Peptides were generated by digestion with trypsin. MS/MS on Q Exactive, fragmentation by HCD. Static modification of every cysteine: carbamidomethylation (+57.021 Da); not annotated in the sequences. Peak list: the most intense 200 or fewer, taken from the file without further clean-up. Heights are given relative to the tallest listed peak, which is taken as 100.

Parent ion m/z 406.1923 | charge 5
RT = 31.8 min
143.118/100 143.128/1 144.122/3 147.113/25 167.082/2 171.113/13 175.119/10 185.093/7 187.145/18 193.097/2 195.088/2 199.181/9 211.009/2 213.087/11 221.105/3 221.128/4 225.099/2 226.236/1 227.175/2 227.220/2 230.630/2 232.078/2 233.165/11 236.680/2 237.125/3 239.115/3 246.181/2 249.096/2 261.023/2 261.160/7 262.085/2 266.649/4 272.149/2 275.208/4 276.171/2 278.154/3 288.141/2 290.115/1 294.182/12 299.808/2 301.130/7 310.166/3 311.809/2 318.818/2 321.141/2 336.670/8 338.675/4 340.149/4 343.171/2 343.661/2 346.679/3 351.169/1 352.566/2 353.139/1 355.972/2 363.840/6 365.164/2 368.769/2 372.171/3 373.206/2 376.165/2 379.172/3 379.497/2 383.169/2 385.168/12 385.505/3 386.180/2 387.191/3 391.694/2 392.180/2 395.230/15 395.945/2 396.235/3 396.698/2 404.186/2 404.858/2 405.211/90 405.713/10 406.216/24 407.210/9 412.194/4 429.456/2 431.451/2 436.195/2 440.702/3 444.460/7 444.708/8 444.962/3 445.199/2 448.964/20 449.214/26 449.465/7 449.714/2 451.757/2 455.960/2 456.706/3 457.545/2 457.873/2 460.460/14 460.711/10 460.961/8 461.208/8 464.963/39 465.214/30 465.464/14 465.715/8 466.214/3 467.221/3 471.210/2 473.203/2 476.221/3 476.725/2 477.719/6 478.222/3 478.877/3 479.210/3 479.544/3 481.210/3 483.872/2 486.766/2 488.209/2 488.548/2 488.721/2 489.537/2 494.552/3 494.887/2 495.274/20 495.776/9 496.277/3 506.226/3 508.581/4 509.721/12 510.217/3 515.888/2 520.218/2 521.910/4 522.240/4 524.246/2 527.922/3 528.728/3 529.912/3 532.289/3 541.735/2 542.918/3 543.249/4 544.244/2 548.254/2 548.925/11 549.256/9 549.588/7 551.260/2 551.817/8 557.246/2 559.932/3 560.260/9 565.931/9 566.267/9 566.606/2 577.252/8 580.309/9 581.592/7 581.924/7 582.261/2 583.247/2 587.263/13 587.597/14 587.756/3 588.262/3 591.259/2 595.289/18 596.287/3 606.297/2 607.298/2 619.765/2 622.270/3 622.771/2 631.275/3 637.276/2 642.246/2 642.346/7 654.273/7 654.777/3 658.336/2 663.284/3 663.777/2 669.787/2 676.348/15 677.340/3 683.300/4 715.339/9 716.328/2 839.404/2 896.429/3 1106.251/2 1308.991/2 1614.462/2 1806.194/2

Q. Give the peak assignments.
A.
- y1, 147.113
- y2, 294.182
- y3, 395.230
- y4, 532.289
- y4^2, 266.649
- y5^2, 310.166
- y6, 676.348
- y6^2, 338.675
- y7, 839.404
- y8, 896.429
- y13^3, 529.912
- y14^3, 548.925
- y15^3, 587.263
- y16^5, 372.171
- b2, 171.113
- y2-H2O, 276.171
- y6-H2O, 658.336
- a2, 143.118
- internal GSHT, 383.169
- internal HTF, 386.180
- internal DGHR, 466.214
- a2 M+1, 144.122
- y3 M+1, 396.235
- y14^3 M+1, 549.256
- y14^3 M+2, 549.588
- y15^3 M+1, 587.597

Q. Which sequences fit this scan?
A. GIPDGHRHM(+15.99)NGYGSHTFK 99%